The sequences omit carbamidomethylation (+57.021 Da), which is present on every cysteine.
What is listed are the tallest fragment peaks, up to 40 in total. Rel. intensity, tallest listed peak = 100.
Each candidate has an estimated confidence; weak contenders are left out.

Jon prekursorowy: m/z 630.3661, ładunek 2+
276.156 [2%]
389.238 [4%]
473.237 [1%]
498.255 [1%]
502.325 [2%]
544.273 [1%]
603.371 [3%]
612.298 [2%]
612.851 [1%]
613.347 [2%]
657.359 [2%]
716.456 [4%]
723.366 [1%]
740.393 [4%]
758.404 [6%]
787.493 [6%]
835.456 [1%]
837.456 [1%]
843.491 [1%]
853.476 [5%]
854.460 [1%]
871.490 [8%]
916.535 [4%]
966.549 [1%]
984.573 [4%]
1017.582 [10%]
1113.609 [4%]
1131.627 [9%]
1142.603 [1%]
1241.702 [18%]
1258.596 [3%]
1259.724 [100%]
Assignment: KNTEALTIIEK (confident)
Modified residues: none
Precursor mass error: +3.5 ppm
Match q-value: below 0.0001
Interpreted peaks:
276.156 [2%] y2
389.238 [4%] y3
473.237 [1%] b4
498.255 [1%] ?
502.325 [2%] y4
544.273 [1%] b5
603.371 [3%] y5
612.298 [2%] ?
612.851 [1%] ?
613.347 [2%] ?
657.359 [2%] b6
716.456 [4%] y6
723.366 [1%] ?
740.393 [4%] b7-18
758.404 [6%] b7
787.493 [6%] y7
835.456 [1%] ?
837.456 [1%] ?
843.491 [1%] a8
853.476 [5%] b8-18
854.460 [1%] b8-17
871.490 [8%] b8
916.535 [4%] y8
966.549 [1%] ?
984.573 [4%] b9
1017.582 [10%] y9
1113.609 [4%] b10
1131.627 [9%] y10
1142.603 [1%] ?
1241.702 [18%] ?
1258.596 [3%] ?
1259.724 [100%] precursor

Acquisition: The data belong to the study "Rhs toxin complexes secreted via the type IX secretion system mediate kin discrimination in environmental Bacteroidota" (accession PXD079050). The sample was prepared from Chryseobacterium nematophagum. Sample conditions: material: culture supernatant (secreted proteins); genotype: wild type; time: overnight culture; extract: TCA precipitation. The proteins underwent trypsin digestion. Run on timsTOF HT.